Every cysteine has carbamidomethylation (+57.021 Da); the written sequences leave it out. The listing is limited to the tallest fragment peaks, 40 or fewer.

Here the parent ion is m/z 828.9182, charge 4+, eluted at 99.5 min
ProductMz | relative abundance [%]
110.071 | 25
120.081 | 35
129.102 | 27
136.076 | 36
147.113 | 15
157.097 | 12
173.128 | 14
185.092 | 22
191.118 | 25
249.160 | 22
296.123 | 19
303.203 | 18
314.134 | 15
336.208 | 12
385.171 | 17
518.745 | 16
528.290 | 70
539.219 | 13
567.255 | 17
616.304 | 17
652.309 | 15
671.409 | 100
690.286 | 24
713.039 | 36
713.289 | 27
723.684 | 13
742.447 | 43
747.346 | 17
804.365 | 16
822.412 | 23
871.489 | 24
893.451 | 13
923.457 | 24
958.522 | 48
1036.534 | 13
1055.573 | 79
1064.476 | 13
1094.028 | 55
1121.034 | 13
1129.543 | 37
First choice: AFNNKGDGPYSLTAVIHSAQDAPSEAPTAVGVK, fairly confident
PTMs: none | Matched intensity: 76% | Cleavages seen: 12 of 32 | Protein match: Contactin-1 (CNTN1, Q28106) | Protein positions: 786-818 | Taxon: Bos taurus | Order taken from the database: A1-D7, P9-Y10, S11-H17, S18-D21, P27-V30, G31-V32
Marked peaks:
* 110.071 = Imm-H
* 120.081 = Imm-F
* 129.102 = y1-H2O
* 136.076 = Imm-Y
* 147.113 = y1
* 157.097 = internal-VG
* 185.092 = internal-PS
* 191.118 = a2
* 296.123 = internal-PSE-H2O
* 303.203 = y3
* 314.134 = internal-PSE
* 336.208 = y7++
* 385.171 = internal-APSE
* 528.290 = y11++
* 567.255 = b11-H2O++
* 671.409 = y7
* 742.447 = y8
* 747.346 = b7
* 804.365 = b8
* 871.489 = y9
* 893.451 = b17++
* 958.522 = y10
* 1055.573 = y11
* 1064.476 = b10
* 1094.028 = b21++
* 1121.034 = b22-NH3++
* 1129.543 = b22++

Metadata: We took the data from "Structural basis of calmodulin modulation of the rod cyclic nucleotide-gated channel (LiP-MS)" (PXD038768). Sample organism: Bos taurus. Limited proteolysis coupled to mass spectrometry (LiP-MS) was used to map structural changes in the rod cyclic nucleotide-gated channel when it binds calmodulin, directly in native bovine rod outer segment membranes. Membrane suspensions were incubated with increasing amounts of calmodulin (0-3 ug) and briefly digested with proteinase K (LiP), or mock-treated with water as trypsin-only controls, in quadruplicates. Recorded for this sample: material: rod outer segment membranes. The enzyme used for digestion was trypsin. Instrument: Orbitrap Exploris 480; fragmentation: HCD.